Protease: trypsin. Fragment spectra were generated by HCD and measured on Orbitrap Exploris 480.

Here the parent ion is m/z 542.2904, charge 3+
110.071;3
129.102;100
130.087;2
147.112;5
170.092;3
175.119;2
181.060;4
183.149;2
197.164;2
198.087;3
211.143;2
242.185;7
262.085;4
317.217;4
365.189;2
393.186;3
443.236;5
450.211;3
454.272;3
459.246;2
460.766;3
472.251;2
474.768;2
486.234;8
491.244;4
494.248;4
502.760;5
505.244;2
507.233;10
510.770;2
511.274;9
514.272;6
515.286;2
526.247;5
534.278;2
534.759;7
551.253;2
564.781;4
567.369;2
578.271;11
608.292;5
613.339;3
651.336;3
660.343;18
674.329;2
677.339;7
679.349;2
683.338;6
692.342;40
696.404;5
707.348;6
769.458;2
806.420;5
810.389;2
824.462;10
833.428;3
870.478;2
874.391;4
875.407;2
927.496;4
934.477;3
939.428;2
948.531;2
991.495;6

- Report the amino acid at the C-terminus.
  R, that is, arginine.

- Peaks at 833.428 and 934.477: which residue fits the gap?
  The difference is 101.049, which corresponds to threonine (T), residue mass 101.048.

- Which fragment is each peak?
  - y1, 175.119
- y3, 393.186
- y4, 450.211
- y5, 507.233
- y6, 578.271
- y7, 677.339
- y9, 833.428
- y10, 934.477
- y11, 991.495
- y12 2+, 564.781
- y13 2+, 608.292
- y15 2+, 692.342
- b2, 242.185
- b10, 948.531
- b10 2+, 474.768
- y5-CH4SO, 443.236
- y6-CH4SO, 514.272
- y7-CH4SO, 613.339
- y10-CH4SO, 870.478
- y11-CH4SO, 927.496
- y15-CH4SO 2+, 660.343
- y15-H2O 2+, 683.338
- internal PASHGT, 551.253
- imm H, 110.071

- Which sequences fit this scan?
  IKPASHGTGVVAGGAM(+15.99)R
Posterior probability: 0.99

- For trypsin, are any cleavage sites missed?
  No.

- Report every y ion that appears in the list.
  y1, y3, y4, y5, y6, y7, y9, y10, y11, y12, y13 and y15.